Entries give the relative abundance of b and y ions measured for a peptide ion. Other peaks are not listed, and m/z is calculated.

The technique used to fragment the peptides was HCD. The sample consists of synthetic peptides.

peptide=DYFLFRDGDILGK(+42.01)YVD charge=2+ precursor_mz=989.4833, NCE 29
233.113 39 y2, 279.098 39 b2, 396.177 29 y3,
426.166 34 b3, 623.304 4 y5, 736.388 4 y6,
791.899 8 b13(2+), 842.420 18 b6, 957.446 6 b7,
1129.495 100 b9, 1242.579 62 b10, 1292.648 11 y11,
1355.663 73 b11, 1412.684 36 b12, 1439.717 8 y12,
1582.790 60 b13

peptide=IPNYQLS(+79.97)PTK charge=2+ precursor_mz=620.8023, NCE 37
147.113 100 y1, 211.144 16 b2, 248.160 18 y2,
345.213 59 y3, 512.212 15 y4, 564.260 14 y9(2+),
616.309 9 b5, 916.418 28 y7, 1127.513 12 y9

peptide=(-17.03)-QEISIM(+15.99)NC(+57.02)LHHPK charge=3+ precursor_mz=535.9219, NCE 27
241.082 6 b2, 244.166 10 y2, 354.166 6 b3,
381.224 4 y3, 441.198 5 b4, 453.224 4 y7(2+),
518.283 2 y4, 526.742 32 y8(2+), 583.284 23 y9(2+),
626.800 100 y10(2+), 631.367 1 y5, 683.342 13 y11(2+),
905.441 2 y7

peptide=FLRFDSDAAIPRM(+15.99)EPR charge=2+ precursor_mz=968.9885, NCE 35
175.119 13 y1, 261.160 7 b2, 272.172 100 y2,
401.214 9 y3, 417.261 22 b3, 528.785 5 y9(2+),
548.250 4 y4, 564.329 4 b4, 629.814 4 y11(2+),
679.356 75 b5, 695.367 7 b12(2+), 766.388 5 b6,
801.404 22 y6, 881.415 91 b7, 881.933 5 b15(2+),
914.488 5 y7, 952.452 11 b8, 1023.489 9 b9,
1056.562 15 y9, 1136.573 22 b10, 1258.621 7 y11

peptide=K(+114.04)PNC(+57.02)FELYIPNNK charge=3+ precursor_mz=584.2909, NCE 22
236.629 4 y4(2+), 261.156 2 y2, 293.171 5 y5(2+),
307.639 1 b4(2+), 374.703 5 y6(2+), 375.199 3 y3,
381.174 3 b5(2+), 431.245 7 y7(2+), 445.695 17 b6(2+),
454.241 2 b3, 472.251 100 y4, 502.237 27 b7(2+),
583.769 31 b8(2+), 585.336 32 y5, 614.271 6 b4,
640.311 14 b9(2+), 748.399 54 y6, 761.340 9 b5,
861.483 22 y7, 890.383 30 b6, 990.525 6 y8,
1003.467 19 b7, 1166.530 16 b8, 1279.614 1 b9

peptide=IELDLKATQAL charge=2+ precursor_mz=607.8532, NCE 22
132.102 9 y1, 203.139 30 y2, 243.134 100 b2,
331.198 6 y3, 356.218 15 b3, 432.245 3 y4,
471.245 16 b4, 486.790 9 y9(2+), 503.282 4 y5,
506.787 16 b9(2+), 542.306 48 b10(2+), 551.311 6 y10(2+),
584.329 17 b5, 631.377 16 y6, 712.424 4 b6,
744.461 15 y7, 783.461 5 b7, 859.488 34 y8,
884.509 10 b8, 972.572 98 y9, 1012.567 26 b9,
1083.604 13 b10, 1101.615 13 y10

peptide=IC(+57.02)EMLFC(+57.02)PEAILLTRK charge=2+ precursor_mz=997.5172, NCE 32
274.122 19 b2, 403.165 44 b3, 404.262 8 y3,
517.346 7 y4, 534.205 34 b4, 600.842 4 y10(2+),
630.430 14 y5, 647.289 4 b5, 743.514 5 y6,
814.551 12 y7, 940.975 3 y15(2+), 1040.646 100 y9,
1200.677 88 y10, 1347.745 98 y11, 1460.829 42 y12,
1591.870 16 y13, 1720.912 15 y14

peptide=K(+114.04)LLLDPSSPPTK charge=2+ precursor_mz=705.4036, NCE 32
147.113 11 y1, 345.213 7 y3, 356.229 21 b2,
442.266 78 y4, 469.313 28 b3, 529.298 12 y5,
582.397 9 b4, 616.330 4 y6, 697.424 13 b5,
713.383 100 y7, 828.410 24 y8, 941.494 32 y9,
968.541 6 b8, 1054.578 59 y10, 1167.662 14 y11

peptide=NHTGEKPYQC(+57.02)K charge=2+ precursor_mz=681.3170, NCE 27
147.113 18 y1, 252.109 100 b2, 307.143 36 y2,
353.157 27 b3, 539.221 18 b5, 608.264 18 b10(2+),
624.296 36 y10(2+), 667.316 9 b6, 695.318 45 y5,
1009.477 55 y8, 1055.490 18 b9, 1110.525 91 y9

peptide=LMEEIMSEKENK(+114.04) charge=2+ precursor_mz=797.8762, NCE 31
245.132 55 b2, 261.156 35 y1, 374.174 32 b3,
375.199 9 y2, 503.217 60 b4, 616.301 11 b5,
632.336 29 y4, 761.379 18 y5, 848.411 71 y6,
963.416 12 b8, 979.451 100 y7, 1091.511 9 b9,
1092.535 39 y8, 1221.578 19 y9, 1350.621 14 y10

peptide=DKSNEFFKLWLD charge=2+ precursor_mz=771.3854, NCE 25
134.045 3 y1, 244.129 28 b2, 247.129 34 y2,
331.161 10 b3, 433.208 22 y3, 445.204 7 b4,
546.292 9 y4, 555.285 6 b9(2+), 574.247 20 b5,
648.325 71 b10(2+), 674.387 19 y5, 704.867 100 b11(2+),
713.872 26 y11(2+), 721.315 17 b6, 821.456 17 y6,
868.384 26 b7, 968.524 20 y7, 996.479 17 b8,
1097.567 7 y8, 1109.563 32 b9, 1211.609 9 y9,
1295.642 22 b10, 1298.642 29 y10